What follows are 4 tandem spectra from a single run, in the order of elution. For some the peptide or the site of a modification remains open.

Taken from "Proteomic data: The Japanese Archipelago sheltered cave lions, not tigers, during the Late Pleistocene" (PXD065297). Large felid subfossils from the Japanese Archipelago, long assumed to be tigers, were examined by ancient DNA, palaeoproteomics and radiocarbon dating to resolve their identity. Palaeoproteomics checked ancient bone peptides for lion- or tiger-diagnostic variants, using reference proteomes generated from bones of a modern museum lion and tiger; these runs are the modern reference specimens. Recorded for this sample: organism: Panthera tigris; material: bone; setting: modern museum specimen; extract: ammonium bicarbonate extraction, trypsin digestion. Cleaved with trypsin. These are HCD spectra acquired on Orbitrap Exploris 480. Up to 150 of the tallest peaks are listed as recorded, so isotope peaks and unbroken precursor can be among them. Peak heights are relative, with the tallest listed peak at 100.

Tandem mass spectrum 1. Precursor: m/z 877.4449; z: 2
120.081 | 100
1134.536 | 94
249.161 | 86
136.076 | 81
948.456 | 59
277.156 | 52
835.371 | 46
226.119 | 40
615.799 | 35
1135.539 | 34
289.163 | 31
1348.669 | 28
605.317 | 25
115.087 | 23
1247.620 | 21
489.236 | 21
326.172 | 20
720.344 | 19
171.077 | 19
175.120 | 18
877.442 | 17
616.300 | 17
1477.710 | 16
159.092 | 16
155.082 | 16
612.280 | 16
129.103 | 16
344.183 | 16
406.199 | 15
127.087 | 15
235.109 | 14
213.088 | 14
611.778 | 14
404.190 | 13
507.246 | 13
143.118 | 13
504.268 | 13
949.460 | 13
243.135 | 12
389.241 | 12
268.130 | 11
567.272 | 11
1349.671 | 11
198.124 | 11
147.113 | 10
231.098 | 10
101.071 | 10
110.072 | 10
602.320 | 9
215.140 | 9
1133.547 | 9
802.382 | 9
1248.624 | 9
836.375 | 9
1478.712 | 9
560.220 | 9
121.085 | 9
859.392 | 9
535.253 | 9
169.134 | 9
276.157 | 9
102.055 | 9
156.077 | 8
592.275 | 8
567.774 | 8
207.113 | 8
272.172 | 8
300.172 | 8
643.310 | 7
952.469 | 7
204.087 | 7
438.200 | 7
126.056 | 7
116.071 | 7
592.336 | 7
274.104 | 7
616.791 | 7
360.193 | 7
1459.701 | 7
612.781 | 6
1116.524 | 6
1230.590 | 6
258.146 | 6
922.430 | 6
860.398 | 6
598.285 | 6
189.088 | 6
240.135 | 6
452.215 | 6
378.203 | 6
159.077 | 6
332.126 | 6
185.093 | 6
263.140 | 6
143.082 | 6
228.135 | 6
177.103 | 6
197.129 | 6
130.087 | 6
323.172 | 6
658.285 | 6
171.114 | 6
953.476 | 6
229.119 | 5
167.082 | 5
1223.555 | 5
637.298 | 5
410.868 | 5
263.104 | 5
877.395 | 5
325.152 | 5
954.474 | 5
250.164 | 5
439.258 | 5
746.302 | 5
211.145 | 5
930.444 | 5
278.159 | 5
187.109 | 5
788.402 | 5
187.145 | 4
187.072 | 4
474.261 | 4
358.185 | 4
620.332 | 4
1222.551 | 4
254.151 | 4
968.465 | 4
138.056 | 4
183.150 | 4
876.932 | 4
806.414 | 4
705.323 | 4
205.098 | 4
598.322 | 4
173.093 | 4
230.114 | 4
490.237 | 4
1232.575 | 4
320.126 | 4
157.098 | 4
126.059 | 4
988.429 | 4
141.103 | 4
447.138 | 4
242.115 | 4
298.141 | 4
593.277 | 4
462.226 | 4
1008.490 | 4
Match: YLETLWLDN[Deamidated]TN[Deamidated]LEK
Reliability: 90%
Calculated mass: 1752.8458 Da
Share of listed intensity explained: 54%
Neutral mass: 1752.875 Da
Interpreted peaks:
| m/z | ion |
|---|---|
| 147.113 | y1+ |
| 276.157 | y2+ |
| 389.241 | y3+ |
| 504.268 | y4+ |
| 605.317 | y5+ |
| 720.344 | y6+ |
| 835.371 | y7+ |
| 948.456 | y8+ |
| 1134.536 | y9+ |
| 1247.620 | y10+ |
| 1348.669 | y11+ |
| 1477.710 | y12+ |
| 277.156 | b2+ |
| 406.199 | b3+ |
| 507.246 | b4+ |
| 620.332 | b5+ |
| 806.414 | b6+ |
| 129.103 | y1-H2O+ |
| 130.087 | y1-NH3+ |
| 258.146 | y2-H2O+ |
| 930.444 | y8-H2O+ |
| 1116.524 | y9-H2O+ |
| 1230.590 | y10-NH3+ |
| 615.799 | y10-NH3++ |
| 1459.701 | y12-H2O+ |
| 489.236 | b4-H2O+ |
| 602.320 | b5-H2O+ |
| 788.402 | b6-H2O+ |
| 249.161 | a2+ |
| 378.203 | a3+ |
| 592.336 | a5+ |
| 187.145 | TL-CO internal |
| 197.129 | TL-H2O internal |
| 213.088 | ET-H2O internal |
| 215.140 | TL internal |
| 229.119 | LD internal |
| 231.098 | ET internal |
| 243.135 | LE internal |
| 300.172 | LW internal |
| 326.172 | LET-H2O internal |
| 344.183 | LET internal |
| 447.138 | DN[Deamidated]TN[Deamidated] internal |
| 102.055 | immonium E |
| 136.076 | immonium Y |
| 159.092 | immonium W |
| 250.164 | a2+ M+1 |
| 278.159 | b2+ M+1 |
| 490.237 | b4-H2O+ M+1 |
| 616.300 | y10-NH3++ M+1 |
| 836.375 | y7+ M+1 |
| 949.460 | y8+ M+1 |
| 1135.539 | y9+ M+1 |
| 1248.624 | y10+ M+1 |
| 1349.671 | y11+ M+1 |
| 1478.712 | y12+ M+1 |

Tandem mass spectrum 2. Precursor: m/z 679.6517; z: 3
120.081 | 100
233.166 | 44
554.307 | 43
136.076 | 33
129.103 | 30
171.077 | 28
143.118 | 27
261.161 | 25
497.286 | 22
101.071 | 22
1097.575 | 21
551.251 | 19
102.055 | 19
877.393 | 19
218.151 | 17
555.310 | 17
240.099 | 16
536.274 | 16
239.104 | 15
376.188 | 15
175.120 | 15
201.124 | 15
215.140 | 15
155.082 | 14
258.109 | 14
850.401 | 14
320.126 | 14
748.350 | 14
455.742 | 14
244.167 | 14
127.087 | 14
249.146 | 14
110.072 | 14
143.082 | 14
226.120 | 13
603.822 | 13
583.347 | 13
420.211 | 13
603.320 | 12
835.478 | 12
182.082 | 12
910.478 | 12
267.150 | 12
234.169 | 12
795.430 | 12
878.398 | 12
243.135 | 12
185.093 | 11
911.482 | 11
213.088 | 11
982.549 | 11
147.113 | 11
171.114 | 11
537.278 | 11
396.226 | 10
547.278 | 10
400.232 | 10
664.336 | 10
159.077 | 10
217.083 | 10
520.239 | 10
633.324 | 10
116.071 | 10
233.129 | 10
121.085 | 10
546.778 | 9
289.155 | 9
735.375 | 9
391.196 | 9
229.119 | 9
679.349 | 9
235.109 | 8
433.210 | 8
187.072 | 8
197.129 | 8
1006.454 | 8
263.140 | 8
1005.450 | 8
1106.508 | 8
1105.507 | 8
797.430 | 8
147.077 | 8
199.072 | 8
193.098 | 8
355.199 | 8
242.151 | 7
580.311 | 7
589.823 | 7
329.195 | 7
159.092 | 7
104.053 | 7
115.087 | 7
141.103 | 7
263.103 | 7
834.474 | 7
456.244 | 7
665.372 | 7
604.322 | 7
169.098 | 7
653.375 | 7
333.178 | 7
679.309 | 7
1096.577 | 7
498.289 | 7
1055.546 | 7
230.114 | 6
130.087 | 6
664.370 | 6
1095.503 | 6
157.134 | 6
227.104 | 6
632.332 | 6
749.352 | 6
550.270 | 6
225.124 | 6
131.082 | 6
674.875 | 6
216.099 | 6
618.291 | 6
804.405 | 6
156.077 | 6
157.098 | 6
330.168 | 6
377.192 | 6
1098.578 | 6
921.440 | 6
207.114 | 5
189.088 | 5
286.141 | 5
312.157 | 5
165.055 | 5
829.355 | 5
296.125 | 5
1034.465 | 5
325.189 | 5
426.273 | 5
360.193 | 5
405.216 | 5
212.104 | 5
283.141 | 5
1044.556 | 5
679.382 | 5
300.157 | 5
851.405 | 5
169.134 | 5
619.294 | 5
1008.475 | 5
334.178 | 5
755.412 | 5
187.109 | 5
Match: FFQSFGDLSSADAIMSN[Deamidated]AK
Reliability: 99%
Calculated mass: 2035.9197 Da
Share of listed intensity explained: 20%
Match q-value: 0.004
Neutral mass: 2035.933 Da
Interpreted peaks:
| m/z | ion |
|---|---|
| 147.113 | y1+ |
| 218.151 | y2+ |
| 333.178 | y3+ |
| 420.211 | y4+ |
| 551.251 | y5+ |
| 664.336 | y6+ |
| 735.375 | y7+ |
| 850.401 | y8+ |
| 921.440 | y9+ |
| 1008.475 | y10+ |
| 1095.503 | y11+ |
| 829.355 | b7+ |
| 129.103 | y1-H2O+ |
| 130.087 | y1-NH3+ |
| 201.124 | y2-NH3+ |
| 267.150 | a2+ |
| 101.071 | immonium Q |
| 104.053 | immonium M |
| 120.081 | immonium F |
| 121.085 | immonium F M+1 |
| 851.405 | y8+ M+1 |

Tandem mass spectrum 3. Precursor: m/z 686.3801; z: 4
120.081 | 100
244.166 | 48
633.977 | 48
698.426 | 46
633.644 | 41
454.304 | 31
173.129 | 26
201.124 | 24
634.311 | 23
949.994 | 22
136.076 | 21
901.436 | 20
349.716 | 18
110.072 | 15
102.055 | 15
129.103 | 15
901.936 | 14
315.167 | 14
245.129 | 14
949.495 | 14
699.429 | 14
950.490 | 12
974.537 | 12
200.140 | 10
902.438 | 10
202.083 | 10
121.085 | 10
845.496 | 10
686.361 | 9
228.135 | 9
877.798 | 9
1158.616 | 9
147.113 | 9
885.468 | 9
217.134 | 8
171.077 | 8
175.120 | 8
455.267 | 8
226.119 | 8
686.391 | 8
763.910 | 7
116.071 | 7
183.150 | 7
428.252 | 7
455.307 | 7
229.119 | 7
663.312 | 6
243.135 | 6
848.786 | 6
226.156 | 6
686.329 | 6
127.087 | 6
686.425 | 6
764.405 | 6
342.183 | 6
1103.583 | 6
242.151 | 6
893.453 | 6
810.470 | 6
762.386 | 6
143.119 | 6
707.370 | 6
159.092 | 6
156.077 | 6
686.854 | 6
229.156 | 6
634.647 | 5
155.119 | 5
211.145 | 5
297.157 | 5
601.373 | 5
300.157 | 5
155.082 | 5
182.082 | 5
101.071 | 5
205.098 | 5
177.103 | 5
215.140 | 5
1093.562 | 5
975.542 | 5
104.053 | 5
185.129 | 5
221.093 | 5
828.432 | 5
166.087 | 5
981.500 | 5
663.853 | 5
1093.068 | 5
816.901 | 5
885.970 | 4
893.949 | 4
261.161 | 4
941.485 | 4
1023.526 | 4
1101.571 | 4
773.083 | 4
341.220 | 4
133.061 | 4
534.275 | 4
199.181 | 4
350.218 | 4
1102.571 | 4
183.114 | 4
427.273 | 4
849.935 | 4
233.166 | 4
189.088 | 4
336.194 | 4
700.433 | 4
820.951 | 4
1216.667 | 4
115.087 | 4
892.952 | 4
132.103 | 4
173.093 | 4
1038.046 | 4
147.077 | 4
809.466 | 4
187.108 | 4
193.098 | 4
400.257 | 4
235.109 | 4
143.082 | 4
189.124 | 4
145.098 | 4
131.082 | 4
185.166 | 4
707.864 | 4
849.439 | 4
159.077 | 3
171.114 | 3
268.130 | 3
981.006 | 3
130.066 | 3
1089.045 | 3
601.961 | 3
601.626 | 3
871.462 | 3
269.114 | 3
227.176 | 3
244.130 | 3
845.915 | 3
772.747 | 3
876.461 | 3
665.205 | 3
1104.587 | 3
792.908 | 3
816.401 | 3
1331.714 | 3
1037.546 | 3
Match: LSNLLQLHLQHNN[Deamidated]LEEFPFPLPK
Reliability: 25%
Lower-ranked matches: LSNLLQ[Deamidated]LHLQHNNLEEFPFPLPK 25%; LSNLLQLHLQHN[Deamidated]NLEEFPFPLPK 20%; LSNLLQLHLQ[Deamidated]HNNLEEFPFPLPK 20%; something else 10%
Same sequence; the site is what is uncertain.
Neutral mass: 2741.491 Da
Interpreted peaks for the first candidate:
| m/z | ion |
|---|---|
| 147.113 | y1+ |
| 244.166 | y2+ |
| 454.304 | y4+ |
| 601.373 | y5+ |
| 698.426 | y6+ |
| 349.716 | y6++ |
| 845.496 | y7+ |
| 974.537 | y8+ |
| 1103.583 | y9+ |
| 1216.667 | y10+ |
| 981.006 | y16++ |
| 1037.546 | y17++ |
| 1101.571 | y18++ |
| 201.124 | b2+ |
| 315.167 | b3+ |
| 428.252 | b4+ |
| 763.910 | b13++ |
| 949.495 | b16++ |
| 129.103 | y1-H2O+ |
| 226.156 | y2-H2O+ |
| 1093.068 | y18-NH3++ |
| 183.114 | b2-H2O+ |
| 297.157 | b3-H2O+ |
| 876.461 | b15-NH3++ |
| 173.129 | a2+ |
| 400.257 | a4+ |
| 183.150 | PL-CO internal |
| 199.181 | LL-CO internal |
| 200.140 | NL-CO internal |
| 202.083 | SN internal |
| 211.145 | PL internal |
| 215.140 | LE-CO internal |
| 217.134 | FP-CO internal |
| 227.176 | LL internal |
| 228.135 | NL internal |
| 229.119 | N[Deamidated]L internal |
| 242.151 | LQ internal |
| 243.135 | LE internal |
| 245.129 | FP internal |
| 341.220 | NLL internal |
| 342.183 | PFP internal |
| 455.267 | PFPL internal |
| 101.071 | immonium Q |
| 102.055 | immonium E |
| 110.072 | immonium H |
| 120.081 | immonium F |
| 121.085 | immonium F M+1 |
| 350.218 | y6++ M+1 |
| 455.307 | y4+ M+1 |
| 699.429 | y6+ M+1 |
| 700.433 | y6+ M+2 |
| 764.405 | b13++ M+1 |
| 949.994 | b16++ M+1 |
| 950.490 | b16++ M+2 |
| 975.542 | y8+ M+1 |
| 981.500 | y16++ M+1 |
| 1038.046 | y17++ M+1 |
| 1093.562 | y18-NH3++ M+1 |
| 1104.587 | y9+ M+1 |

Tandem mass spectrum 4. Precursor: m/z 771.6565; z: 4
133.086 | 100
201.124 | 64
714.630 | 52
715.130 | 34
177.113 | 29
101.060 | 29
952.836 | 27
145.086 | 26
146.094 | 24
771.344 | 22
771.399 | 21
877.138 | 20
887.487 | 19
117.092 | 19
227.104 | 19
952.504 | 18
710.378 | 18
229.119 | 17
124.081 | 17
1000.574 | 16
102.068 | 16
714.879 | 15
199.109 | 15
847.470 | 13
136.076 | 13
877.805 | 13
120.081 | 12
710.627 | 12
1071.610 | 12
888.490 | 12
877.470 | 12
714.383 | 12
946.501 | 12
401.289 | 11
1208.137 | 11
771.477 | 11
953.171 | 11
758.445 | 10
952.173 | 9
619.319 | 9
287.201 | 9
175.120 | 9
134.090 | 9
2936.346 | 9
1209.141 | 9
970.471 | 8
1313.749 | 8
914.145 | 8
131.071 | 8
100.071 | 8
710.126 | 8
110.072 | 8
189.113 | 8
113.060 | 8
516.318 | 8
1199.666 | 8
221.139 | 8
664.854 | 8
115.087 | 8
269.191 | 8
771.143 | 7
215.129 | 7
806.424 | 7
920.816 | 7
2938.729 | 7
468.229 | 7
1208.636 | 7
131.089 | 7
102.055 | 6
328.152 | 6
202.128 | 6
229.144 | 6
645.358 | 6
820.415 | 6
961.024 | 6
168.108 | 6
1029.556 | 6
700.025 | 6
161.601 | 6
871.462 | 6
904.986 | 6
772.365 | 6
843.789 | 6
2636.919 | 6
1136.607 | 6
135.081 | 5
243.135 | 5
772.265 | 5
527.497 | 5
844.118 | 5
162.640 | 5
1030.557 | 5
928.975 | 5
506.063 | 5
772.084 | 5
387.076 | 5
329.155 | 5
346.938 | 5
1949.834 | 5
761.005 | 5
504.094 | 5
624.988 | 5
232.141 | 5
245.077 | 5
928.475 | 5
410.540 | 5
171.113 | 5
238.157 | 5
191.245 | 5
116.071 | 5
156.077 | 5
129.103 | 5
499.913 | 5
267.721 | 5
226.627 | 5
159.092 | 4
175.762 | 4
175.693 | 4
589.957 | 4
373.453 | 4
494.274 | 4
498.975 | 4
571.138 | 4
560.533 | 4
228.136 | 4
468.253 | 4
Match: DLPETLN[Deamidated]ELHLDHN[Deamidated]KIQAIELEDLLR
Reliability: 60%
Lower-ranked matches: DLPETLN[Deamidated]ELHLDHNKIQ[Deamidated]AIELEDLLR 20%; DLPETLNELHLDHN[Deamidated]KIQ[Deamidated]AIELEDLLR 10%
Same sequence; the site is what is uncertain.
Neutral mass: 3082.597 Da
Interpreted peaks for the first candidate:
| m/z | ion |
|---|---|
| 175.120 | y1+ |
| 401.289 | y3+ |
| 516.318 | y4+ |
| 645.358 | y5+ |
| 758.445 | y6+ |
| 887.487 | y7+ |
| 1000.574 | y8+ |
| 1071.610 | y9+ |
| 1199.666 | y10+ |
| 961.024 | y16++ |
| 1029.556 | y17++ |
| 1208.137 | y20++ |
| 877.138 | y22+++ |
| 714.630 | y24++++ |
| 229.119 | b2+ |
| 201.124 | a2+ |
| 328.152 | PET internal |
| 494.274 | HN[Deamidated]KI internal |
| 102.055 | immonium E |
| 110.072 | immonium H |
| 202.128 | a2+ M+1 |
| 714.879 | y24++++ M+1 |
| 715.130 | y24++++ M+2 |
| 877.470 | y22+++ M+1 |
| 877.805 | y22+++ M+2 |
| 888.490 | y7+ M+1 |
| 1208.636 | y20++ M+1 |
| 1209.141 | y20++ M+2 |